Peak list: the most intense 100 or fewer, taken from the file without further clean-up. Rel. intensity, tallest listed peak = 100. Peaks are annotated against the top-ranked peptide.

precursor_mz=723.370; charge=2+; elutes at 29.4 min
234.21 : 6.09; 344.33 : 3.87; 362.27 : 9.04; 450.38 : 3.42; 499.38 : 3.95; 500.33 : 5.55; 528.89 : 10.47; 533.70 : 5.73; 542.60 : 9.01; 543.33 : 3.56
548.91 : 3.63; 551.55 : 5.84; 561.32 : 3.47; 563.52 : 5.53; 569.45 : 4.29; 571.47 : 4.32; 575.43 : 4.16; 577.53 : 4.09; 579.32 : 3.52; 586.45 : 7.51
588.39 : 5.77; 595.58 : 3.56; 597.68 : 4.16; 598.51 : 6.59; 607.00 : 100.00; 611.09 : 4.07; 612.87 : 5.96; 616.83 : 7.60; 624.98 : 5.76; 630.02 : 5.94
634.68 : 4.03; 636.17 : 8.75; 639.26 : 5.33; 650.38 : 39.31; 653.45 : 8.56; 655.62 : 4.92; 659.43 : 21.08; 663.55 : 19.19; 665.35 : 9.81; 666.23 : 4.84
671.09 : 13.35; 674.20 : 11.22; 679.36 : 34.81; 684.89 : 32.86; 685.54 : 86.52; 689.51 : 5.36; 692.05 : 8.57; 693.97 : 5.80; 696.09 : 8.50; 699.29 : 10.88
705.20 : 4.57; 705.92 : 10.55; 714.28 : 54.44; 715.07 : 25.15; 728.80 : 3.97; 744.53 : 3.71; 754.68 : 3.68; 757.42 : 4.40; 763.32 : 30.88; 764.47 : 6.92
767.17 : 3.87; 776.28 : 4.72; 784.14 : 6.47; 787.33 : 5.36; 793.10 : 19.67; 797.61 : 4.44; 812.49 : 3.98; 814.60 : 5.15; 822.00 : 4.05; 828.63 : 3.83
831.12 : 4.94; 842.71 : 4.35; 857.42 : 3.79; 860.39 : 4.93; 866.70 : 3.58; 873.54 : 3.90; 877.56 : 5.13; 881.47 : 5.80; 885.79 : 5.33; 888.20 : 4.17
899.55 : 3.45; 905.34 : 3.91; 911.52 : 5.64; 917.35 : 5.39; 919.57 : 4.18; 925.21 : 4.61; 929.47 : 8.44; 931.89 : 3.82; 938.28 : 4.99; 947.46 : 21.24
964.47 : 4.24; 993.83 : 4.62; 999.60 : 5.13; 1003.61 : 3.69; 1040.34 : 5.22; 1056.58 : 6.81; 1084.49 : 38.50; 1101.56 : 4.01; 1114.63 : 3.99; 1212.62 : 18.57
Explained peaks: 607.00 [b10++]; 714.28 [precursor-H2O++]; 650.38 [b11++]; 1084.49 [b9]; 763.32 [b6]; 947.46 [b8]; 1212.62 [b10]; 665.35 [y6-H2O]; 362.27 [y3]; 929.47 [b8-H2O]; 586.45 [y5]; 764.47 [b6 M+1]; 234.21 [y2]; 911.52 [y8]; 860.39 [b7]; 666.23 [y6-H2O M+1]; 812.49 [y7]; 499.38 [y4]
Best hit: C(+57.02)FARVEPSHKSK
ID confidence: secure, 99%
Modified residues: carbamidomethylation on C1
Theoretical neutral mass: 1444.7245 Da
Share of listed intensity explained: 37%
Backbone bonds with an ion: 8 of 11
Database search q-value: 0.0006
Protein match: Calcium-transporting ATPase (ATP2A2, A0ABM5F2E0)
Species: Pogona vitticeps
Measured neutral mass: 1444.725 Da

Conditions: The sample was taken from Pogona vitticeps. Proteolytic enzyme: trypsin. MS used: Orbitrap Fusion Lumos. Fragment m/z values are accurate only to about 0.5.